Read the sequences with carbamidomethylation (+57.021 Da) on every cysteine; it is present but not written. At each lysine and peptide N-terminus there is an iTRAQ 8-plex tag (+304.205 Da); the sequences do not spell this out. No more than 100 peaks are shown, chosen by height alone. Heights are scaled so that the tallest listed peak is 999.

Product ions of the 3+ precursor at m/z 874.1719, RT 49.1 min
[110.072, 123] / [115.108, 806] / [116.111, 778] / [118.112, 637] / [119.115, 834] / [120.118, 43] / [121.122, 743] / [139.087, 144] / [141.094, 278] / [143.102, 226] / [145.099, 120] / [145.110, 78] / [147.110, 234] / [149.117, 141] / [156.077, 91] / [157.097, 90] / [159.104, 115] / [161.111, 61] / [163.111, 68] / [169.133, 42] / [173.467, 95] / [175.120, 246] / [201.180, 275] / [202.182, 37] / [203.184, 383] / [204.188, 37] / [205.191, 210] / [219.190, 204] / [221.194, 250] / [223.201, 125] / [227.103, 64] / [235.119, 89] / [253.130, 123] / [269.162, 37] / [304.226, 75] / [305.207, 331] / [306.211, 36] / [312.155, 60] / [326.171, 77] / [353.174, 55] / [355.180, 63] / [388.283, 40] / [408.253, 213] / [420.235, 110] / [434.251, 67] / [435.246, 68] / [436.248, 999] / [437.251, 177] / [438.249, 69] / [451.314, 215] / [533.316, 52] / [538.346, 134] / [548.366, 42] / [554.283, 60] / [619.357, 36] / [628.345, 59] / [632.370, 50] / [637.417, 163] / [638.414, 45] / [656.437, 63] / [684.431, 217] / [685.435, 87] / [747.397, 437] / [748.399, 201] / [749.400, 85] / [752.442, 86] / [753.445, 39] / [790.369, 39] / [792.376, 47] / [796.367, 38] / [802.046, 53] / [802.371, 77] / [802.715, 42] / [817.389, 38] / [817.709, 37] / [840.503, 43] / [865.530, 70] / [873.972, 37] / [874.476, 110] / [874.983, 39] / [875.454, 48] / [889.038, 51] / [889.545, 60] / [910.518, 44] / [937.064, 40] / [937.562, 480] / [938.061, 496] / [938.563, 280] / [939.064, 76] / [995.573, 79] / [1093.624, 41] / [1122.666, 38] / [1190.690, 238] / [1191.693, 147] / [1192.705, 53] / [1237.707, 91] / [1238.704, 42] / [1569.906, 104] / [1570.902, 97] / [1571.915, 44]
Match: MPVDPPGKPEVIDVSK
Chance of being right: 99%
Competing matches: none
Chemical formula: C97[13C]21H198N27[15N]3O33S | Monoisotopic mass: 2619.5074 Da | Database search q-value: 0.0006 | Observed mass: 2619.494 Da | Residues the ladder does not order: G7-K8, E10-V11
Peaks accounted for: 115.108 reporter, 116.111 reporter, 118.112 reporter, 119.115 reporter, 120.118 reporter, 121.122 reporter, 312.155 PVD internal, 326.171 PEV internal, 408.253 a1, 436.248 b1, 437.251 b1 M+1, 451.314 y1, 533.316 b2, 538.346 y2, 554.283 PEVID internal, 632.370 b3, 637.417 y3, 684.431 PPGK internal, 685.435 PPGK internal M+1, 747.397 b4, 748.399 b4 M+1, 749.400 b4 M+2, 752.442 y4, 753.445 y4 M+1, 840.503 y10(2+), 865.530 y5, 889.038 y11(2+), 889.545 y11(2+) M+1, 937.562 y12(2+), 938.061 y12(2+) M+1, 938.563 y12(2+) M+2, 939.064 y12(2+) M+3, 1093.624 y7, 1190.690 y8, 1191.693 y8 M+1, 1192.705 y8 M+2

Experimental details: The specimen is from Sus scrofa domesticus. Conditions of this sample: run type: fraction series; strain: Duroc x Landrace x Large White crossbred; material: longissimus dorsi skeletal muscle; multiplexed diets: control (1.31% lysine), lysine deficiency (0.83% lysine), lysine rescue, pooled reference; fraction: 14. enzyme=trypsin. Which instrument and fragmentation? Orbitrap Fusion and HCD.